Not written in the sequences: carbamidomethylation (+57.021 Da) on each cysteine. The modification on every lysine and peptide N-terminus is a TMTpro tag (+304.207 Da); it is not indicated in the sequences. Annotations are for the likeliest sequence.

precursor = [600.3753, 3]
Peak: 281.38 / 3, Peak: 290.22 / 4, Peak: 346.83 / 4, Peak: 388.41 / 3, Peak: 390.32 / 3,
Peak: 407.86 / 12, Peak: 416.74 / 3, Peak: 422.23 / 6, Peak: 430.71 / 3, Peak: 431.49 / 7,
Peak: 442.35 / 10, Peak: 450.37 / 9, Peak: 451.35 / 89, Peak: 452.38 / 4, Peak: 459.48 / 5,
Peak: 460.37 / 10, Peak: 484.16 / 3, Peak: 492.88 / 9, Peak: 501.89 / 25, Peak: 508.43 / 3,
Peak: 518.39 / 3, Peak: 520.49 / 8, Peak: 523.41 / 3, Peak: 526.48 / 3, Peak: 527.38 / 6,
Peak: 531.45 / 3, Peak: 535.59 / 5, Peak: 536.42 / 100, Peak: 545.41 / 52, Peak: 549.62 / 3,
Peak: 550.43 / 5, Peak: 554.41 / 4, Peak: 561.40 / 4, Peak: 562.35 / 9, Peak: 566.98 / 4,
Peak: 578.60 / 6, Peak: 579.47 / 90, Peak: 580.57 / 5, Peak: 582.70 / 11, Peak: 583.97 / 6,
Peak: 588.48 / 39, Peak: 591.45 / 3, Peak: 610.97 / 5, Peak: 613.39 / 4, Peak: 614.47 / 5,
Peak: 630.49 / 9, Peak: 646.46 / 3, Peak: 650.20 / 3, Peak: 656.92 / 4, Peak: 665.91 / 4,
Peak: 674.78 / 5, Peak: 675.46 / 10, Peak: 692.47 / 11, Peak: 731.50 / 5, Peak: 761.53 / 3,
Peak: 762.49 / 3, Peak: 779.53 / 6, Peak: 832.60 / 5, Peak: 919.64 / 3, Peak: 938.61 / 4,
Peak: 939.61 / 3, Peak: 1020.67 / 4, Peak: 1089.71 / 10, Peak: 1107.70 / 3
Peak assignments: 451.35 -> y1 +K, 579.47 -> y2 +Q, 290.22 -> y2^2+, 692.47 -> y3 +L, 779.53 -> y4 +S, 531.45 -> b2 +LL, 630.49 -> b3 +V, 731.50 -> b4 +T, 832.60 -> b5 +T, 919.64 -> b6 +S, 460.37 -> b6^2+, 1020.67 -> b7 +T, 1107.70 -> b8 +S, 554.41 -> b8^2+, 610.97 -> b9^2+ +L, 561.40 -> y2-18, 562.35 -> y2-17, 761.53 -> y4-18, 407.86 -> b5-18^2+, 501.89 -> b7-18^2+, 1089.71 -> b8-18, 545.41 -> b8-18^2+, 452.38 -> y1 M+1, 580.57 -> y2 M+1
Proposed peptides:
  LLVTTSTSLQK, 0.99
Modified residues: only the fixed ones; Elemental formula: C68[13C]14H145N15[15N]4O24; Theoretical neutral mass: 1798.1061 Da; Mass error: -1.1 ppm; Explained intensity: 54%; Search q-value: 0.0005; From protein: Huntingtin-interacting protein 1-related protein (HIP1R, O75146); Organism: Homo sapiens

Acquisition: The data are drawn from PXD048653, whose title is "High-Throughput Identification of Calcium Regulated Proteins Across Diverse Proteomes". Biological source: Homo sapiens. The sample: strain: HEK293T; material: cell lysate, soluble fraction after heating; treatment: thermal gradient 42-62 °C (PISA); fraction: 3. The digest was prepared with trypsin. Tandem mass spectra were obtained on Orbitrap Eclipse by means of CID fragmentation. Fragment m/z values are accurate only to about 0.5.